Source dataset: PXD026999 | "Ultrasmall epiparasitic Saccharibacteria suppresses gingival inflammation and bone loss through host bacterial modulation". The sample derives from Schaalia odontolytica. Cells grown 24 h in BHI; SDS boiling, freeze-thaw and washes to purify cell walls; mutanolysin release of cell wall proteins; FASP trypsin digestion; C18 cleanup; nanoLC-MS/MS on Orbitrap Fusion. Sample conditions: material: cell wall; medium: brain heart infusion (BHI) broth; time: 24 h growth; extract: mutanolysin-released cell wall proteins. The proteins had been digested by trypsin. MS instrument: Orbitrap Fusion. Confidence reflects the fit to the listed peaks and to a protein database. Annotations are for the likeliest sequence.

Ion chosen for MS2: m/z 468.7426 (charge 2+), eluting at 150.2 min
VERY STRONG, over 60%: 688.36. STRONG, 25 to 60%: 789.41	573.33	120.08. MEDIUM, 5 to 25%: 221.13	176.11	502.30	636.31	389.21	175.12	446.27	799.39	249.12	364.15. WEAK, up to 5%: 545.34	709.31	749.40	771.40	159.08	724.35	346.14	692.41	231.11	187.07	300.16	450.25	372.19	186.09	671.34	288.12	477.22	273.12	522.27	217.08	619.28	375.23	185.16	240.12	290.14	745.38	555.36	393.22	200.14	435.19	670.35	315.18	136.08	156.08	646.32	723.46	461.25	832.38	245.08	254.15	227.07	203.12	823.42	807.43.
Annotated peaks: 175.12 = y1+ +R, 290.14 = y2+ +D, 389.21 = y3+ +V, 502.30 = y4+ +I, 573.33 = y5+ +A, 688.36 = y6+ +D, 789.41 = y7+ +T, 249.12 = b2+ +FT, 364.15 = b3+ +D, 435.19 = b4+ +A, 273.12 = y2-NH3+, 372.19 = y3-NH3+, 670.35 = y6-H2O+, 671.34 = y6-NH3+, 771.40 = y7-H2O+, 231.11 = b2-H2O+, 346.14 = b3-H2O+, 221.13 = a2+, 159.08 = int DA-CO, 187.07 = int DA, 217.08 = int TD, 288.12 = int TDA, 300.16 = int DAI, 120.08 = Imm-F
Sequence: FTDAIVDR
Estimated probability: 0.99
Mods: none; Elemental formula: C41H65N11O14; Calculated mass: 935.4712 Da; Mass error: -0.6 ppm; Explained intensity: 73%; Bond coverage: 7 of 7; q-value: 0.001